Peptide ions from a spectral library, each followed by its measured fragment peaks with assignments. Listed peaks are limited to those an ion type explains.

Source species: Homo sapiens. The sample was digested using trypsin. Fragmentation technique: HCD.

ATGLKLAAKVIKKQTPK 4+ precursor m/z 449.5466
<peaks>
129.1029 <94> <y1-H2O>
145.0978 <42> <a2>
147.1134 <8> <y1>
173.0928 <28> <b2>
212.1040 <6> <b3-H2O>
226.1560 <8> <y2-H2O>
244.1665 <21> <y2>
301.1883 <14> <y5++>
345.2141 <6> <y3>
406.5239 <12> <y15++++>
406.7744 <7> <y15++++ iso1>
412.2958 <8> <int GLKL>
421.7774 <13> <y7++>
431.7862 <35> <y16++++>
432.0365 <36> <y16++++ iso1>
445.0424 <19> <parent-H2O++++>
445.2930 <25> <parent-NH3++++>
471.3129 <20> <y8++>
473.2693 <7> <y4>
484.9940 <22> <y13+++>
522.6889 <7> <y14+++>
535.3615 <10> <y9++>
541.6965 <92> <y15+++>
542.0308 <100> <y15+++ iso1>
570.8793 <15> <y10++>
575.3793 <59> <y16+++>
575.7134 <75> <y16+++ iso1>
584.3772 <6> <b6>
601.3702 <20> <y5>
606.3979 <33> <y11++>
655.4169 <10> <b7>
662.9404 <44> <y12++>
726.9871 <22> <y13++>
729.4645 <17> <y6>
842.5483 <13> <y7>
</peaks>
Match confidence: 99%